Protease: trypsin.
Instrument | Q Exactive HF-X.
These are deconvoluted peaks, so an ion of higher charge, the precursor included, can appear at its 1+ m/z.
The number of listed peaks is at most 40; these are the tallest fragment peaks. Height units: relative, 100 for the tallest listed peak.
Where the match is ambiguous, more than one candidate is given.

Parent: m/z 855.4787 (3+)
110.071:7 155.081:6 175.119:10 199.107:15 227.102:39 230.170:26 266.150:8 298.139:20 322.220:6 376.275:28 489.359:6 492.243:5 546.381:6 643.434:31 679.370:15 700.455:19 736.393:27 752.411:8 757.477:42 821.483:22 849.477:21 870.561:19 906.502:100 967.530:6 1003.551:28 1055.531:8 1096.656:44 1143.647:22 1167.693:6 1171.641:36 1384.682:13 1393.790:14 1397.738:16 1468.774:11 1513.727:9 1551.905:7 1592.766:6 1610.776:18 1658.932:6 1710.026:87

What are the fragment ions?
mz,ion
376.275,y(1) +K[TMT6plex]
489.359,y(2) +L
546.381,y(3) +G
643.434,y(4) +P
322.220,y(4) 2+
700.455,y(5) +G
757.477,y(6) +G
870.561,y(7) +L
1096.656,y(9) +PE
1167.693,y(10) +A
1393.790,y(12) +PE
1658.932,y(15) +PPA
679.370,b(4)
736.393,b(5) +G
849.477,b(6) +L
906.502,b(7) +G
1003.551,b(8) +P
1171.641,b(10) +PA
1397.738,b(12) +PE
1468.774,b(13) +A
821.483,a(6)
1143.647,a(10)
155.081,int(GP)
199.107,int(PE-CO)
227.102,int(PE)
266.150,int(PPA)
298.139,int(APE)
492.243,int(PPAPE)
110.071,immonium H
230.170,tag ion

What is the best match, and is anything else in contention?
{"[TMT6plex]-SHPQGLGPPAPEAPELGGPGLK[TMT6plex]": "99%"}

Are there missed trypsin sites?
None.

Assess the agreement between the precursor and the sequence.
Using the theoretical m/z of 855.4794, one obtains an error of -0.8 ppm.

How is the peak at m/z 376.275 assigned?
m/z 376.275: y(1), the last residue (K), charge 1+.

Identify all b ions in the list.
b4, b5, b6, b7, b8, b10, b12 and b13.